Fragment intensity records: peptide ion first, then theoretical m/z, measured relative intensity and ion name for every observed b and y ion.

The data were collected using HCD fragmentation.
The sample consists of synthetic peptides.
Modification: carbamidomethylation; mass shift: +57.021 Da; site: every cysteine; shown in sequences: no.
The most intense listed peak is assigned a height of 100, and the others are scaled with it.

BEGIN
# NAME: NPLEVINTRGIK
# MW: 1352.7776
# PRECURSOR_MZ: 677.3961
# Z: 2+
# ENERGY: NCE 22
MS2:
147.11/50 <y1>
212.10/36 <b2>
317.22/17 <y3>
325.19/64 <b3>
450.78/6 <y8++>
454.23/86 <b4>
547.80/33 <b10++>
553.30/69 <b5>
571.85/61 <y10++>
574.37/19 <y5>
604.34/61 <b11++>
620.37/97 <y11++>
666.38/28 <b6>
688.41/67 <y6>
801.49/97 <y7>
900.56/89 <y8>
1029.61/100 <y9>
1094.60/14 <b10>
1142.69/17 <y10>
1207.68/67 <b11>
END

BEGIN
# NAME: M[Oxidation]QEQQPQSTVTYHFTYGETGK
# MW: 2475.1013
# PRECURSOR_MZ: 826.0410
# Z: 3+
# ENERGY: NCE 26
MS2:
147.11/1 <y1>
204.13/1 <y2>
276.10/22 <b2>
305.18/5 <y3>
405.14/14 <b3>
491.25/6 <y5>
520.25/2 <y9++>
533.20/7 <b4>
652.30/6 <y11++>
654.31/2 <y6>
661.26/14 <b5>
752.36/3 <y13++>
755.36/2 <y7>
795.88/10 <y14++>
902.43/7 <y8>
908.43/100 <y16++>
972.46/12 <y17++>
1036.49/15 <y18++>
1039.48/10 <y9>
1101.01/25 <y19++>
1202.55/4 <y10>
1303.60/8 <y11>
1402.66/2 <y12>
1590.74/2 <y14>
END

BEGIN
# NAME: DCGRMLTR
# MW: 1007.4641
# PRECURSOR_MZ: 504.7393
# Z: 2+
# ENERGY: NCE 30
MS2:
175.12/13 <y1>
276.06/2 <b2>
276.17/2 <y2>
367.21/3 <y6++>
389.25/2 <y3>
447.23/100 <y7++>
489.19/2 <b4>
520.29/5 <y4>
733.31/5 <b6>
834.36/5 <b7>
END

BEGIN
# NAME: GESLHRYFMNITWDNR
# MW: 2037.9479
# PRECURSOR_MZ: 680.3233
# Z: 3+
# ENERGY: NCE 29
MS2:
175.12/6 <y1>
187.07/10 <b2>
274.10/9 <b3>
289.16/42 <y2>
340.68/4 <b6++>
346.16/2 <y5++>
402.70/1 <y6++>
404.19/7 <y3>
422.21/8 <b7++>
495.74/14 <b8++>
524.25/4 <b5>
525.25/5 <y8++>
561.26/8 <b9++>
590.27/24 <y4>
618.28/40 <b10++>
674.83/9 <b11++>
680.35/100 <b6>
691.32/56 <y5>
725.35/4 <b12++>
758.36/8 <y11++>
804.40/13 <y6>
818.39/4 <b13++>
826.89/23 <y12++>
843.41/1 <b7>
875.90/5 <b14++>
883.43/5 <y13++>
918.44/20 <y7>
926.95/16 <y14++>
990.48/6 <b8>
991.47/4 <y15++>
1049.48/7 <y8>
1121.52/4 <b9>
1196.55/2 <y9>
1235.56/8 <b10>
1359.61/1 <y10>
END

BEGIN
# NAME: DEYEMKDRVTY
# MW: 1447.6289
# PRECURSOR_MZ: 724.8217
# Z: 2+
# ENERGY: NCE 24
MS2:
182.08/6 <y1>
245.08/37 <b2>
283.13/20 <y2>
382.20/3 <y3>
408.14/23 <b3>
456.73/6 <y7++>
521.26/14 <y8++>
534.23/12 <b8++>
537.18/32 <b4>
538.30/19 <y4>
583.76/40 <b9++>
602.79/100 <y9++>
634.28/84 <b10++>
653.33/40 <y5>
667.31/54 <y10++>
668.22/7 <b5>
781.42/35 <y6>
911.35/10 <b7>
912.46/42 <y7>
1041.50/25 <y8>
1067.45/6 <b8>
1166.51/11 <b9>
1204.57/10 <y9>
END

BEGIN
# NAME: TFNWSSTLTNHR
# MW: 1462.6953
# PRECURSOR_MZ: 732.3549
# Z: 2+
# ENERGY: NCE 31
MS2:
175.12/14 <y1>
249.12/38 <b2>
312.18/7 <y2>
363.17/26 <b3>
426.22/9 <y3>
458.24/3 <y8++>
527.27/20 <y4>
549.25/4 <b4>
551.28/6 <y9++>
608.30/12 <y10++>
636.28/2 <b5>
640.35/17 <y5>
681.83/3 <y11++>
741.40/21 <y6>
828.43/51 <y7>
915.46/100 <y8>
1038.49/1 <b9>
1101.54/36 <y9>
1215.59/28 <y10>
END

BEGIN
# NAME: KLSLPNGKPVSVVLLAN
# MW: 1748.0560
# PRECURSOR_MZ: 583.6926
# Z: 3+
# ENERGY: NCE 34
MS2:
133.06/100 <y1>
204.10/45 <y2>
242.19/6 <b2>
317.18/5 <y3>
329.22/4 <b3>
430.27/1 <y4>
442.30/37 <b4>
517.82/3 <b10++>
539.36/2 <b5>
561.34/6 <b11++>
610.87/42 <b12++>
653.40/12 <b6>
660.41/67 <b13++>
710.42/4 <b7>
716.95/41 <b14++>
773.49/4 <b15++>
838.51/11 <b8>
1034.64/8 <b10>
1121.67/2 <b11>
1220.74/1 <b12>
END

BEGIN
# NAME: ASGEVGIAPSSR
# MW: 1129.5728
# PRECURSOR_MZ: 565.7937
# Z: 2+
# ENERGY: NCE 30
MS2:
159.08/7 <b2>
175.12/4 <y1>
216.10/4 <b3>
345.14/21 <b4>
444.21/5 <b5>
446.24/28 <y4>
501.23/5 <b6>
517.27/44 <y5>
614.31/4 <b7>
630.36/17 <y6>
687.38/100 <y7>
786.45/40 <y8>
915.49/4 <y9>
972.51/9 <y10>
END

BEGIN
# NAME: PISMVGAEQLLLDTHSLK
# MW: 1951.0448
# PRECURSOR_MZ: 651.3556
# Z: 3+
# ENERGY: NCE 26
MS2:
147.11/4 <y1>
211.14/23 <b2>
298.18/6 <b3>
347.23/4 <y3>
407.23/4 <y7++>
429.22/6 <b4>
463.77/6 <y8++>
484.29/3 <y4>
520.31/3 <y9++>
528.29/10 <b5>
584.34/3 <y10++>
585.34/7 <y5>
648.86/3 <y11++>
656.34/6 <b7>
700.36/21 <y6>
712.89/20 <y13++>
762.43/20 <y14++>
785.39/6 <b8>
813.45/37 <y7>
827.95/9 <y15++>
846.93/3 <b16++>
871.46/100 <y16++>
913.44/19 <b9>
926.53/26 <y8>
928.00/14 <y17++>
1026.53/11 <b10>
1039.61/11 <y9>
1139.61/3 <b11>
1167.67/4 <y10>
1296.72/3 <y11>
END